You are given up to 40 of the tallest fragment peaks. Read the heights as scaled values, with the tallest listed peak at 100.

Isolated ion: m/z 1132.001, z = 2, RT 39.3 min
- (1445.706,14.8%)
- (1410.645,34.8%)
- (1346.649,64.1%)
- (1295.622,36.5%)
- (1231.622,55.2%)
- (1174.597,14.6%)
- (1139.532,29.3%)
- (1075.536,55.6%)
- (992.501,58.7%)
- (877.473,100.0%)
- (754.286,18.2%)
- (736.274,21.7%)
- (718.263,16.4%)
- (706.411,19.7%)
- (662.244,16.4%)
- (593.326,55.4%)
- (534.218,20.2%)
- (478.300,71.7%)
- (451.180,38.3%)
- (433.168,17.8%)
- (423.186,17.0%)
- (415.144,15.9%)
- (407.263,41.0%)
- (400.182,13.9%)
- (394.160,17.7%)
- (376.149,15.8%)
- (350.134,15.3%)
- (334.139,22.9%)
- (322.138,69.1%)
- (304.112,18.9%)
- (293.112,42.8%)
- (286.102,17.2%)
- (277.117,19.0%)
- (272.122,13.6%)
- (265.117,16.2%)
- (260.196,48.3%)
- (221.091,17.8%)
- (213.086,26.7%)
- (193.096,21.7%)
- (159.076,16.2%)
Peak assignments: 877.473 -> y8, 478.300 -> y4, 322.138 -> b3, 1346.649 -> y13-CH4SO, 992.501 -> y9, 1075.536 -> y10-CH4SO, 593.326 -> y5, 1231.622 -> y12-CH4SO, 260.196 -> y2, 293.112 -> internal YE, 407.263 -> y3, 451.180 -> b4, 1295.622 -> y12, 1410.645 -> y13, 1139.532 -> y10, 334.139 -> internal DAF, 193.096 -> internal GY-CO, 736.274 -> b7-H2O, 534.218 -> b5-H2O, 706.411 -> y6, 304.112 -> internal TSD, 754.286 -> b7, 221.091 -> internal GY, 433.168 -> b4-H2O, 394.160 -> internal YET, 286.102 -> internal TSD-H2O, 423.186 -> a4, 159.076 -> b2, 265.117 -> internal YE-CO, 376.149 -> internal YET-H2O, 350.134 -> internal GYE, 1174.597 -> y11-CH4SO, 400.182 -> internal N[Deamidated]GNI, 272.122 -> internal VDG
Best candidate: TGYETSDVDGVM[Oxidation]N[Deamidated]GNIDAFLK (secure)
PTMs: oxidation on M12 and deamidation on N13 | Molecular formula: C96H147N23O38S | Calculated mass: 2261.9998 Da | Explained intensity: 91% | Bond coverage: 14 of 20 | From protein: Peptide chain release factor 2 (Fjoh_2553, A5FGT8) | Taxon: Flavobacterium johnsoniae | Residues the ladder does not order: T1-G2, T5-D7, G10-V11, G14-N15, L20-K21

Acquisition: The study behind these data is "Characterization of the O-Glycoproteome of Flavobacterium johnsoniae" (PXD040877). The sample was taken from Flavobacterium johnsoniae UW101. Conditions of this sample: strain: UW101; material: soluble fraction; extract: SDS-PAGE gel bands, trypsin digest. Digested with trypsin. Spectra were acquired on Orbitrap Fusion Lumos.